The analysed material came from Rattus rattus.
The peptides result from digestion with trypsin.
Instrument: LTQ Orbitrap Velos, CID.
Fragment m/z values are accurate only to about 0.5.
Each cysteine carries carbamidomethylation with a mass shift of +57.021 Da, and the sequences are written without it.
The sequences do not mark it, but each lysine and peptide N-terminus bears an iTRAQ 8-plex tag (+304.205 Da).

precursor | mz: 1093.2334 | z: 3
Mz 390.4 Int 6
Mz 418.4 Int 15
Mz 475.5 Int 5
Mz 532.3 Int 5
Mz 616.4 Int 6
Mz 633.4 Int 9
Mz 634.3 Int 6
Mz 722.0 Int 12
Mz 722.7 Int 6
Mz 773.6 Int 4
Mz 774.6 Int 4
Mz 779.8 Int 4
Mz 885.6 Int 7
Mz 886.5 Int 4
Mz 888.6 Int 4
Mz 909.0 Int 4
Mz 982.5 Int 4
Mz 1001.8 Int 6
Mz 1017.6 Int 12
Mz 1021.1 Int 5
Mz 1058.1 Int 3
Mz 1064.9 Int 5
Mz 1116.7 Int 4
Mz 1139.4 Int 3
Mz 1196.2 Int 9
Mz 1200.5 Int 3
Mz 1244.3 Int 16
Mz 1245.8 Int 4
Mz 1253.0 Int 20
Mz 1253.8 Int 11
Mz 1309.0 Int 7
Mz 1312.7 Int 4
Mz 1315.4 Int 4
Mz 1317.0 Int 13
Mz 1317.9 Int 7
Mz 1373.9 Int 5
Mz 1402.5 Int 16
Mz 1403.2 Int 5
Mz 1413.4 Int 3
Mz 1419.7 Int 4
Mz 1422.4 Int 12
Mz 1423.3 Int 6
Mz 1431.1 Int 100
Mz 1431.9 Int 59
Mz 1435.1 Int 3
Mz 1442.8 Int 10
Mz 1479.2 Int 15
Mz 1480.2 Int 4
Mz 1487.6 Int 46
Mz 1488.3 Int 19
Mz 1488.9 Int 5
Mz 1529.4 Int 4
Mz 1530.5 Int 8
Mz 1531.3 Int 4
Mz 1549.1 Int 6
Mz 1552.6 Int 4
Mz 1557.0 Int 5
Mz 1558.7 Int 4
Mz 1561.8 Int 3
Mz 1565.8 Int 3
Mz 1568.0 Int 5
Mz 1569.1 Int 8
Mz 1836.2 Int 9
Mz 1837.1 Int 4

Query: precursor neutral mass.
3276.678 Da, from (m/z − 1.00728) × 3.

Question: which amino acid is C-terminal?
Arginine, i.e. R.

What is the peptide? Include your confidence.
1. IGGLENLNEAFEEDIIQSVLRPSNCR 0.99

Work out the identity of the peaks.
ion	m/z
a1	390.4
b1	418.4
b2	475.5
b3	532.3
y5-NH3	616.4
y5	633.4
y18³⁺ or y12²⁺	722.0
b5	774.6
y13²⁺	779.8
y7-NH3	885.6
y7-NH3 isotope	886.5
b6	888.6
y17²⁺	1017.6
y21²⁺	1253.0
y11-NH3	1312.7
y22²⁺	1317.0
y23²⁺	1373.9
y24²⁺	1402.5
y25²⁺	1431.1
y12	1442.8
b25²⁺	1552.6
b14	1836.2
b14 isotope	1837.1

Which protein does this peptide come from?
Wings apart-like protein homolog (Wapl, D4ADT3, Rattus norvegicus), residues 276 to 301 (other genes whose proteins hold it: 1).

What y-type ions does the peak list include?
y5, y12, y13, y17, y21, y22, y23, y24 and y25.